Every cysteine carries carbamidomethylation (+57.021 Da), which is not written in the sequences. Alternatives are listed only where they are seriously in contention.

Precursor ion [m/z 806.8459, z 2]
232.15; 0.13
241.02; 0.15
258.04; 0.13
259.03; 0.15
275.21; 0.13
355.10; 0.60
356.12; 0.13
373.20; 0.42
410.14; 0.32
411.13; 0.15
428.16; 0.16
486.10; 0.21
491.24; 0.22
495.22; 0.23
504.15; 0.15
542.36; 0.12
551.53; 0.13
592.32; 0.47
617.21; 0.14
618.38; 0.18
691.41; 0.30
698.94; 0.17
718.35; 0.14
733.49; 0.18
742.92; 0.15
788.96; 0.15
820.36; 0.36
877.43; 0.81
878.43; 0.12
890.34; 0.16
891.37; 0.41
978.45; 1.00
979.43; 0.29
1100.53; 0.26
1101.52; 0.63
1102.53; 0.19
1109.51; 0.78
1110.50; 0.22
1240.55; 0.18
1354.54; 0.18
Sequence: EENMMTGEVTSEQK
Probability: 0.99
Not ruled out: none
Modifications: none
Calculated monoisotopic mass: 1611.6756 Da
Cleavages seen: 10 of 13
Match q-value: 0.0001
Order not shown by the fragments: S11-E12, Q13-K14
Peaks accounted for: b2-H2O+ 241.02 | b2+ 259.03 | y2+ 275.21 | b3-H2O+ 355.10 | b3+ 373.20 | b4-H2O+ 486.10 | y4+ 491.24 | b4+ 504.15 | y5+ 592.32 | b5-H2O+ 617.21 | y6+ 691.41 | b6-H2O+ 718.35 | y13-H2O++ 733.49 | y7+ 820.36 | y8+ 877.43 | y8+ isotope 878.43 | y9+ 978.45 | y9+ isotope 979.43 | y10+ 1109.51 | y10+ isotope 1110.50 | y11+ 1240.55 | y12+ 1354.54

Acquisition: The proteins were cleaved with trypsin. Data were collected with HCD fragmentation on Orbitrap Fusion. Fragment masses are of low resolution, good to about 0.5 m/z.